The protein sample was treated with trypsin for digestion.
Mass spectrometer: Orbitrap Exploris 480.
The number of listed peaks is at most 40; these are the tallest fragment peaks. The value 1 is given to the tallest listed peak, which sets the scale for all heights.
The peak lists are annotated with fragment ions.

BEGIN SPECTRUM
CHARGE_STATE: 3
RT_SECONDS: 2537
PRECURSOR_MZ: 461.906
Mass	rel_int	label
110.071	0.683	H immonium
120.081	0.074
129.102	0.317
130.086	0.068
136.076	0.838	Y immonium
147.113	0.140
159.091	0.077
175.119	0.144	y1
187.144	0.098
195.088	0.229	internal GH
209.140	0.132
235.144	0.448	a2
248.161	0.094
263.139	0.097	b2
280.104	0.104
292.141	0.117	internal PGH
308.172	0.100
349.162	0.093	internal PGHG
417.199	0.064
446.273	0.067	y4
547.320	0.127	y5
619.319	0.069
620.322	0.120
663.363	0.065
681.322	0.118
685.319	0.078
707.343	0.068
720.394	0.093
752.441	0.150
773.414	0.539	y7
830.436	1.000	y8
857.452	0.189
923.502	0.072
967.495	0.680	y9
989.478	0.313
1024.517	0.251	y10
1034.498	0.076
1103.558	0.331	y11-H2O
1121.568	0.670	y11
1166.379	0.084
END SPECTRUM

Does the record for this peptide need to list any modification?
No reportable modification.

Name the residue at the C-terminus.
That is arginine (R).

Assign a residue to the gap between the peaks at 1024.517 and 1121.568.
The difference is 97.051, which corresponds to proline (P), residue mass 97.053.

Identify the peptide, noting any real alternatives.
VYPGHGPETTIGR
Posterior probability: 99%

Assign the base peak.
The peak at m/z 830.436 is the ion y8, which here means the last 8 residues (GPETTIGR), charge 1+.